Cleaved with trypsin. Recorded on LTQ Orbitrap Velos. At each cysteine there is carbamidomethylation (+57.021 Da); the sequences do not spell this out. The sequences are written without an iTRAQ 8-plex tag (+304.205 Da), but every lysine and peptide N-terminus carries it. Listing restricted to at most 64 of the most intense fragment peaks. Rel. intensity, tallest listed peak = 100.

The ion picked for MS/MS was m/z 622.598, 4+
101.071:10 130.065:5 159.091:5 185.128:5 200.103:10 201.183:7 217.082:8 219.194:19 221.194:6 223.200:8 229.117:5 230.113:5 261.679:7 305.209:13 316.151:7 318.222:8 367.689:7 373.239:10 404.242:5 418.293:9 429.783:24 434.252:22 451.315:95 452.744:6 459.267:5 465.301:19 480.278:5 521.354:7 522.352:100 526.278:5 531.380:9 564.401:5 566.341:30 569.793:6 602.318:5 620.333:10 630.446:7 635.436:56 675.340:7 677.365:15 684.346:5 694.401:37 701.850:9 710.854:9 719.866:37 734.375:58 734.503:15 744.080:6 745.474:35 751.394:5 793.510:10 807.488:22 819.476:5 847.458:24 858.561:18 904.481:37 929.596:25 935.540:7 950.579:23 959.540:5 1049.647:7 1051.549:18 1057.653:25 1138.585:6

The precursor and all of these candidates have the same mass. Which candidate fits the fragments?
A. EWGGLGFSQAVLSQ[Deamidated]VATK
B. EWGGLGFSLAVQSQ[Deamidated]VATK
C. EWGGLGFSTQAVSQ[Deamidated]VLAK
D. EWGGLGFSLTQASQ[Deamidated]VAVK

Answer: C

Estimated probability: 95%
Fragment matches:
Imm-Q: 101.071
Imm-W: 159.091
int(LA): 185.128
int(QA): 200.103
int(SQ[Deamidated]): 217.082
int(Q[Deamidated]V): 229.117
int(TQ): 230.113
y2++: 261.679
tag ion: 305.209
int(VSQ[Deamidated]): 316.151
y3++: 318.222
b1: 434.252
y1: 451.315
y2: 522.352
b2-H2O: 602.318
b2: 620.333
y3: 635.436
b4: 734.375
y4: 734.503
b5: 847.458
b6: 904.481
y6: 950.579
y7: 1049.647
b7: 1051.549
b8: 1138.585